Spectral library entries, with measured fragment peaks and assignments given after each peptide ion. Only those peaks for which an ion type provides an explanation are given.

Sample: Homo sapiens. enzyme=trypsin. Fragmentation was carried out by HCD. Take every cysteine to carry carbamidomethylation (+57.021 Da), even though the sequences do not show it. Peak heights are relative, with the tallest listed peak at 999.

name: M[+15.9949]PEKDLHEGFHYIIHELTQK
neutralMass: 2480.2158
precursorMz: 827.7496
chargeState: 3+
mz: [110.072, 129.103, 130.086, 147.113, 181.098, 199.181, 227.177, 245.096, 257.162, 258.145, 275.172, 310.140, 356.128, 374.138, 376.219, 489.305, 600.774, 617.261, 618.352, 641.353, 669.300, 730.355, 743.400, 743.898, 746.387, 750.830, 755.399, 778.735, 806.415, 821.746, 863.915, 868.493, 876.451, 932.449, 932.977, 933.486, 981.583, 990.506, 996.445, 996.969, 997.476, 1046.038, 1053.518, 1054.552, 1095.530, 1110.064, 1119.081, 1119.574, 1144.641, 1200.546, 1281.694]
h: [188, 233, 107, 180, 143, 116, 86, 148, 114, 161, 131, 88, 91, 159, 255, 226, 129, 128, 168, 185, 291, 206, 179, 191, 84, 177, 462, 142, 999, 623, 171, 353, 128, 128, 171, 279, 352, 253, 123, 117, 221, 87, 135, 393, 102, 87, 95, 170, 355, 94, 120]
ann: ["Imm-H", "y1-H2O", "y1-NH3", "y1", "b2-CH4SO", "int. II-CO", "int. II", "b2", "y2-H2O", "y2-NH3", "y2", "b3-CH4SO", "b3-H2O", "b3", "y3", "y4", "b10(2+)", "b5", "y5", "y10(2+)", "b11(2+)", "b6", "y12(2+)", "y12(2+) iso1", "y18(3+)", "b12(2+)", "y6", "y19(3+)", "precursor-CH4SO(3+)", "precursor-H2O(3+)", "b14(2+)", "y7", "y14(2+)", "b15(2+)", "y15(2+)", "y15(2+) iso1", "y8", "y16(2+)", "b8", "b16(2+)", "b16(2+) iso1", "y17-NH3(2+)", "b17(2+)", "y17(2+)", "b18-NH3(2+)", "y18-H2O(2+)", "y18(2+)", "y18(2+) iso1", "y9", "b10", "y10"]
ID confidence: firm

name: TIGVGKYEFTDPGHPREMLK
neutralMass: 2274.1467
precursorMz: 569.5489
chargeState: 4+
mz: [110.073, 120.083, 129.104, 130.088, 136.077, 147.114, 157.099, 186.126, 187.146, 215.141, 260.201, 342.217, 455.754, 532.793, 565.300, 616.648, 635.657, 640.828, 668.676, 669.012, 687.687, 688.021, 714.363, 725.369, 773.446, 778.885, 779.384, 860.421, 878.451, 952.986, 1064.581]
h: [19, 17, 63, 15, 31, 23, 11, 51, 757, 174, 22, 13, 11, 585, 17, 11, 60, 25, 17, 25, 630, 999, 28, 27, 37, 24, 27, 48, 20, 13, 16]
ann: ["Imm-H", "Imm-F", "y1-H2O", "y1-NH3", "Imm-Y", "y1", "int. GV", "int. GK", "a2", "b2", "y2", "int. GVGK", "y7(2+)", "y9(2+)", "precursor-NH3(4+)", "y15(3+)", "y16(3+)", "y11(2+)", "y17(3+)", "y17(3+) iso1", "y18(3+)", "y18(3+) iso1", "y12(2+)", "y19(3+)", "y6", "y13(2+)", "y13(2+) iso1", "y14(2+)", "b16(2+)", "y16(2+)", "y9"]
ID confidence: firm